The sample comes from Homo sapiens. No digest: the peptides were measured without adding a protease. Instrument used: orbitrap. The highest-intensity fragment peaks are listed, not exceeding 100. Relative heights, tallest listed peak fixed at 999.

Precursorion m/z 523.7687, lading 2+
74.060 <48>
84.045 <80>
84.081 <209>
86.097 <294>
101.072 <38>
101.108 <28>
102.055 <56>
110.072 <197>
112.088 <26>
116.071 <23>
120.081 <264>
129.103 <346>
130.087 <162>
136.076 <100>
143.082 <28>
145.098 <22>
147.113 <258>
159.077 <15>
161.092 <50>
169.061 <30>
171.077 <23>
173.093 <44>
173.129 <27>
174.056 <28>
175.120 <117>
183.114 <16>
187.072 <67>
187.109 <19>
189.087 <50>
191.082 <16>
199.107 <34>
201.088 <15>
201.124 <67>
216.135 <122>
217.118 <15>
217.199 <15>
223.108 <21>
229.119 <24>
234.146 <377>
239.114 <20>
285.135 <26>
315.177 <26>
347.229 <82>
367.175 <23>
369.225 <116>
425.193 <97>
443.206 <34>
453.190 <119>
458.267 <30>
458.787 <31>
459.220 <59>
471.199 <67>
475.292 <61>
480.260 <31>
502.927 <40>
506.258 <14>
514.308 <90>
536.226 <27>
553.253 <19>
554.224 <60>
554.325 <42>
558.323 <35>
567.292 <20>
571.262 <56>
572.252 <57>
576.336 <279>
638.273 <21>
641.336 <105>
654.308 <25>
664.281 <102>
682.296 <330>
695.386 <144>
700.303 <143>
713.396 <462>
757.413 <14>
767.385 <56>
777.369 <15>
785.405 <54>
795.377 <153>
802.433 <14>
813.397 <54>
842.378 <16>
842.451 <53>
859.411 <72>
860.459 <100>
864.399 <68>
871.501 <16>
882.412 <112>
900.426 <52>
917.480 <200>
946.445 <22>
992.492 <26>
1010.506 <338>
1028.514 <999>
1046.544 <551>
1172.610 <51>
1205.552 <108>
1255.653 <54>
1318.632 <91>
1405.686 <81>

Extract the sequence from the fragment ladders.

The precursor's neutral mass is 1045.523 Da, given m/z 523.7687 and charge 2+.

y ions, from the C-terminus, starting at water plus a proton (19.018):
y1 147.113: +128.095 = K
y2 234.146: +87.033 = S
y3 347.229: +113.083 = L/I
y4 475.292: +128.063 = Q
y5 576.336: +101.044 = T
y6 713.396: +137.060 = H
y7 860.459: +147.063 = F
y8 917.480: +57.021 = G
Subtracting the last y ion from MH+: 129.05 = E

The b-ion series, read from the N-terminus, with a start of 1.007 (one proton):
b 187.072: +186.065 = a gap (could be W, or A + D, or E + G, in either order)
b 471.199: +284.127 = a gap (could be F + H, in either order)
b 572.252: +101.053 = T
b 700.303: +128.051 = Q
b 813.397: +113.094 = L/I
b 900.426: +87.029 = S
Spacing between the final b ion and MH+ minus water: 128.09 = K

The match is the peptide EGFHTQISK. Its calculated mass is 1045.519 Da. The mass differences alone cannot distinguish L from I.

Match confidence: 0.99
Fragment ions:
* 74.06 = imm T
* 84.05 = imm E-H2O
* 84.08 = imm K-NH3
* 86.10 = imm L/I
* 101.07 = imm Q
* 101.11 = imm K
* 102.06 = a1
* 110.07 = imm H
* 120.08 = imm F
* 129.10 = y1-H2O
* 130.09 = y1-NH3
* 147.11 = y1
* 159.08 = a2
* 169.06 = b2-H2O
* 173.13 = internal IS-CO
* 183.11 = internal IS-H2O
* 187.07 = b2
* 201.12 = internal IS
* 216.14 = y2-H2O
* 217.12 = y2-NH3
* 234.15 = y2
* 239.11 = internal HT
* 285.14 = internal FH
* 347.23 = y3
* 367.18 = internal HTQ
* 443.21 = a4
* 453.19 = b4-H2O
* 458.27 = y4-NH3
* 471.20 = b4
* 475.29 = y4
* 480.26 = internal HTQI
* 558.32 = y5-H2O
* 572.25 = b5
* 576.34 = y5
* 682.30 = b6-H2O
* 695.39 = y6-H2O
* 700.30 = b6
* 713.40 = y6
* 795.38 = b7-H2O
* 813.40 = b7
* 842.45 = y7-H2O
* 860.46 = y7
* 882.41 = b8-H2O
* 900.43 = b8
* 917.48 = y8